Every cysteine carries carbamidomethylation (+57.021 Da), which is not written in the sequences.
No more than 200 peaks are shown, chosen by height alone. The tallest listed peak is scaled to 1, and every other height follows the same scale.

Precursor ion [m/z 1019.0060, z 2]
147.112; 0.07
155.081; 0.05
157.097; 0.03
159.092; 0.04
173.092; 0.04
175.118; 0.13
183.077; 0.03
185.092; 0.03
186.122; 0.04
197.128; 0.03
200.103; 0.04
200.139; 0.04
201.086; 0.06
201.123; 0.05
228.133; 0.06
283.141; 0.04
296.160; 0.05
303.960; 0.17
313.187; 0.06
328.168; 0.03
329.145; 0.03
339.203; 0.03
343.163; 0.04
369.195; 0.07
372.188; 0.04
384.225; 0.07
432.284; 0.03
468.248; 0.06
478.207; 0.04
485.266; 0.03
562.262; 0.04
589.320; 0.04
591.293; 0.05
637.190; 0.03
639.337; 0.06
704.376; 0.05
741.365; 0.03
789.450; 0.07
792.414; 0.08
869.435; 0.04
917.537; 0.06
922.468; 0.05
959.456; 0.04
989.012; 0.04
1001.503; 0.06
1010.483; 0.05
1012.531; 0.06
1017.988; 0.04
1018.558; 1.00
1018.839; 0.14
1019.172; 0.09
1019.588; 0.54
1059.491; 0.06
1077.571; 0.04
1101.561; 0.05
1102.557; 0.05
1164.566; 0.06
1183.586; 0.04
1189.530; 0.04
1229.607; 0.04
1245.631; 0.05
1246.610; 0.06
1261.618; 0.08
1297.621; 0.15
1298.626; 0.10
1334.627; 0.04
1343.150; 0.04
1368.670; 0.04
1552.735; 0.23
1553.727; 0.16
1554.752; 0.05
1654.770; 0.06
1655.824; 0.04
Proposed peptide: QALATPSAPYDFALLNCGK
How sure: high, 99%
Not ruled out: n/a
Modified residues: only the fixed ones
Precursor mass error: -3.1 ppm
Protein's organism: Mus musculus
Residues the ladder does not order: Q1-A2, P6-S7, P9-D11, F12-A13, N16-G18
What each peak is: y1 147.112, b2-NH3 183.077, y2-H2O 186.122, b2 200.103, b3-NH3 296.160, b3 313.187, b4 384.225, b5-NH3 468.248, y4 478.207, b5 485.266, y5 591.293, y6 704.376, y8 922.468, precursor-NH3++ 1010.483, y11 1297.621, y11 13C 1298.626, y12 1368.670, y14 1552.735, y14 13C 1553.727, b16-H2O 1655.824

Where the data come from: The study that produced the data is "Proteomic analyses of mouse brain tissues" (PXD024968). Species of origin: Mus musculus. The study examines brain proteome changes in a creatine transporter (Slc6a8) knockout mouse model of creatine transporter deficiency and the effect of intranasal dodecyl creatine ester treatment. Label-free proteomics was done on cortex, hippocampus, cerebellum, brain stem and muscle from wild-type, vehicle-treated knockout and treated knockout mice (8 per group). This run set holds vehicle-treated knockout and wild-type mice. Proteolysis was carried out with trypsin. Instrument used: Q Exactive HF. Fragmentation used: HCD.